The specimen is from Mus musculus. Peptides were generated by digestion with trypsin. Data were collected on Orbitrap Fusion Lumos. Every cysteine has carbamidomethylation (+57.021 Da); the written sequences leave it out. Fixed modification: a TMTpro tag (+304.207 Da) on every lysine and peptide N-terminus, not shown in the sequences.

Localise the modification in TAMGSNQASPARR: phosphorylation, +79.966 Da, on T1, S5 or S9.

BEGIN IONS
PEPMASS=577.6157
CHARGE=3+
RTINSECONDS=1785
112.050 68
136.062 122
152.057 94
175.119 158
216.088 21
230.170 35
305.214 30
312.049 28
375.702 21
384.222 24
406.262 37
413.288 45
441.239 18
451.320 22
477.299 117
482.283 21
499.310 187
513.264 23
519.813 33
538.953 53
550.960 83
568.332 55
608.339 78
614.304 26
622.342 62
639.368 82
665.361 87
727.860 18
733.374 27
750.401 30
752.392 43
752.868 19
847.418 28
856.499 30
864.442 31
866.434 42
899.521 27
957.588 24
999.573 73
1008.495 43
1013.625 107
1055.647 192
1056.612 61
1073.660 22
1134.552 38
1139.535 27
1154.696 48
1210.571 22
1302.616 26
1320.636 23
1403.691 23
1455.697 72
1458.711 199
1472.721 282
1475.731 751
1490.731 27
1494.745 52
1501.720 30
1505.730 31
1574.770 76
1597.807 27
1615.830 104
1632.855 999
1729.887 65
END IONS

TAMGSNQAS[+79.9663]PARR, modified at S9. b5 at 752.392 and b6 at 866.434: consistent with S9, not with S5. With the modification on S9 there is a fit to b2 at 477.299, b3 at 608.339 and b4 at 665.361; with it on T1 there is not.

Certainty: secure
Peak identities:
175.119	y1
499.310	y4
406.262	b1
477.299	b2
608.339	b3
665.361	b4
752.392	b5
866.434	b6
482.283	y4-17
568.332	y5-98
639.368	y6-98
441.239	y8-98(2+)
513.264	y10-98(2+)
614.304	y12-98(2+)
1134.552	b9-98
305.214	tag ion